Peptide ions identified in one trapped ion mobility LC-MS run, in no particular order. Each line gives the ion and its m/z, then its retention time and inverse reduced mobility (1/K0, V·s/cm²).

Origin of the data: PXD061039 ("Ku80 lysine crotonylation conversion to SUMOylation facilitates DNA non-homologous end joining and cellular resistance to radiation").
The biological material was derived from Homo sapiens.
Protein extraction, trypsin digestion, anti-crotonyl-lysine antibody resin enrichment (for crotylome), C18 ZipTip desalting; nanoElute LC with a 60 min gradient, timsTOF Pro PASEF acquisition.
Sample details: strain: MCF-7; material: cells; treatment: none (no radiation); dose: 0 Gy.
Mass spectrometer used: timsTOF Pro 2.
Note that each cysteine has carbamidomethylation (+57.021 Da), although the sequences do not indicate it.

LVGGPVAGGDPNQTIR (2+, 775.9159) RT 23.0 min; 1/K0 = 1.030
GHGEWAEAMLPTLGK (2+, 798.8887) RT 46.7 min; 1/K0 = 1.065
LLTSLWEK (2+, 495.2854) RT 41.9 min; 1/K0 = 0.847
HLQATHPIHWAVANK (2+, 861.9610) RT 10.1 min; 1/K0 = 1.131
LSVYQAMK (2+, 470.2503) RT 20.1 min; 1/K0 = 0.826
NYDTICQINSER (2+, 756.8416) RT 20.7 min; 1/K0 = 1.007
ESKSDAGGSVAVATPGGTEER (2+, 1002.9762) RT 10.5 min; 1/K0 = 1.178
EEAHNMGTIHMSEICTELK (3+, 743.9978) RT 32.6 min; 1/K0 = 0.939
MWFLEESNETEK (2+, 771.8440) RT 48.2 min; 1/K0 = 1.016
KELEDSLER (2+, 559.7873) RT 6.3 min; 1/K0 = 0.899
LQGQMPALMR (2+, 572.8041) RT 29.9 min; 1/K0 = 0.903
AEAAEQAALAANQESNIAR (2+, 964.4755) RT 25.9 min; 1/K0 = 1.132
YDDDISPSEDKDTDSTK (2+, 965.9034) RT 8.6 min; 1/K0 = 1.139
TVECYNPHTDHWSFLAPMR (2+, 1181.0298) RT 43.5 min; 1/K0 = 1.281
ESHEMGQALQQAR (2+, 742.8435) RT 7.6 min; 1/K0 = 1.001
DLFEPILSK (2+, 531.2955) RT 55.9 min; 1/K0 = 0.872
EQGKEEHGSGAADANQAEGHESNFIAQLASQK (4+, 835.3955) RT 29.1 min; 1/K0 = 1.075
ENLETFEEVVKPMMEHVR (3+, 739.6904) RT 61.3 min; 1/K0 = 0.968
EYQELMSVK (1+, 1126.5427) RT 24.2 min; 1/K0 = 1.188
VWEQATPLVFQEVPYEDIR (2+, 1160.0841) RT 75.5 min; 1/K0 = 1.281
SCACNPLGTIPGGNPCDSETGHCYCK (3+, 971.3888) RT 30.1 min; 1/K0 = 1.002
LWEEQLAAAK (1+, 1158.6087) RT 30.4 min; 1/K0 = 1.260
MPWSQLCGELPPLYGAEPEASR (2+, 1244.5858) RT 74.9 min; 1/K0 = 1.309
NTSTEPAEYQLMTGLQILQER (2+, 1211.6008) RT 76.5 min; 1/K0 = 1.281
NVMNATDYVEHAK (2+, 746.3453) RT 19.9 min; 1/K0 = 1.047
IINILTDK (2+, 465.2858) RT 33.6 min; 1/K0 = 0.823
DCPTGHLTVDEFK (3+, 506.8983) RT 27.6 min; 1/K0 = 0.809
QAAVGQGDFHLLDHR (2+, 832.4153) RT 25.0 min; 1/K0 = 1.121
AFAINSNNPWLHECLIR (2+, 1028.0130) RT 57.6 min; 1/K0 = 1.261
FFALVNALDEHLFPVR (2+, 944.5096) RT 80.8 min; 1/K0 = 1.283
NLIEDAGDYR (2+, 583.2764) RT 26.0 min; 1/K0 = 0.910
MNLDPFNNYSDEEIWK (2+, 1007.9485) RT 70.5 min; 1/K0 = 1.185
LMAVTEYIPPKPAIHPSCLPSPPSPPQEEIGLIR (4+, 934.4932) RT 67.8 min; 1/K0 = 0.933
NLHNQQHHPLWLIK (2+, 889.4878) RT 15.6 min; 1/K0 = 1.125
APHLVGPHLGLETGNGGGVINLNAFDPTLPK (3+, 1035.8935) RT 69.5 min; 1/K0 = 1.074
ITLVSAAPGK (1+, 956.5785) RT 19.3 min; 1/K0 = 1.155
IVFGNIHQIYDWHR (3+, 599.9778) RT 45.3 min; 1/K0 = 0.885
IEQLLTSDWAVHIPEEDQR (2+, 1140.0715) RT 60.5 min; 1/K0 = 1.239
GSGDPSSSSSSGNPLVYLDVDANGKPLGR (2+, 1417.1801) RT 55.6 min; 1/K0 = 1.350
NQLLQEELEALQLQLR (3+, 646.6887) RT 80.5 min; 1/K0 = 0.915
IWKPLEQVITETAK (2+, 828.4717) RT 52.1 min; 1/K0 = 1.133
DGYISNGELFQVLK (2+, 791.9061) RT 67.9 min; 1/K0 = 1.065
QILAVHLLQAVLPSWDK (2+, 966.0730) RT 81.2 min; 1/K0 = 1.246
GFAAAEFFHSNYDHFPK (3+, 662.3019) RT 48.4 min; 1/K0 = 0.936
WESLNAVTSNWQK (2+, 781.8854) RT 45.2 min; 1/K0 = 1.042
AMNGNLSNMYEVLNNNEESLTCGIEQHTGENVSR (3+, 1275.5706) RT 69.9 min; 1/K0 = 1.133
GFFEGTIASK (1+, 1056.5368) RT 30.9 min; 1/K0 = 1.317
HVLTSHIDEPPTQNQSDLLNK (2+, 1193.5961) RT 24.7 min; 1/K0 = 1.276
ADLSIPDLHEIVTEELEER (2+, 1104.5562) RT 77.6 min; 1/K0 = 1.245
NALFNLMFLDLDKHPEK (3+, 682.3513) RT 70.3 min; 1/K0 = 0.900
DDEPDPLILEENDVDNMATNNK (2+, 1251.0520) RT 62.2 min; 1/K0 = 1.310
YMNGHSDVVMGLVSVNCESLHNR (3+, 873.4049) RT 41.2 min; 1/K0 = 1.120
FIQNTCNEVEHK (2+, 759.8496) RT 7.1 min; 1/K0 = 1.050
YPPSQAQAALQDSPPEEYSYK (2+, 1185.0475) RT 35.8 min; 1/K0 = 1.255
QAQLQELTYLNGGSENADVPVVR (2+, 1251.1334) RT 57.2 min; 1/K0 = 1.300
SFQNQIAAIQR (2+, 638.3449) RT 27.0 min; 1/K0 = 0.950